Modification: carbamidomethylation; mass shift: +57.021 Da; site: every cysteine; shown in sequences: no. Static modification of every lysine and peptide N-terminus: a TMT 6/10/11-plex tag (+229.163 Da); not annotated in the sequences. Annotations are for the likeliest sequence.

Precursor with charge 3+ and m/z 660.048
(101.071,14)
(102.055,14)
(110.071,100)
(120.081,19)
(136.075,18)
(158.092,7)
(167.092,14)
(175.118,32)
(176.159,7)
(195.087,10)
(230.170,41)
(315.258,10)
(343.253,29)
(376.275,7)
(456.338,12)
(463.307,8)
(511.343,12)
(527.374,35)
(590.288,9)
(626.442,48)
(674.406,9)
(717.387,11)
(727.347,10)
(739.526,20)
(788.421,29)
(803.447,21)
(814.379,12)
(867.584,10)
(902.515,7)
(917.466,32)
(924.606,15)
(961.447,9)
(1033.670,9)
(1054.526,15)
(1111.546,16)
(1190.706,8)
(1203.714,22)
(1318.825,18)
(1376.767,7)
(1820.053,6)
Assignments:
101.07: immonium Q
102.06: immonium E
110.07: immonium H
158.09: y1-NH3
167.09: internal GH-CO
175.12: y1
195.09: internal GH
230.17: intact tag
315.26: a1
343.25: b1
456.34: b2
527.37: b3
626.44: b4
717.39: y6
739.53: b5
788.42: y7
867.58: b6
902.52: b15²⁺
917.47: y8
924.61: b7
1054.53: y9
1111.55: y10
1190.71: b9
1376.77: b11
Putative peptide: LLAVLQGHEADVTQVR
Match confidence: very high
Runners-up: none in contention
Mods: only the fixed ones
Theoretical neutral mass: 1977.1210 Da
Cleavages seen: 12 of 15
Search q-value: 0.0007
Residues whose order the peaks leave open: V12-V15

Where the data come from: The sample is from Nematostella vectensis. Experimental condition: material: decellularized mesoglea (extracellular matrix). Digestion of the proteins employed trypsin. Instrument used: Q Exactive.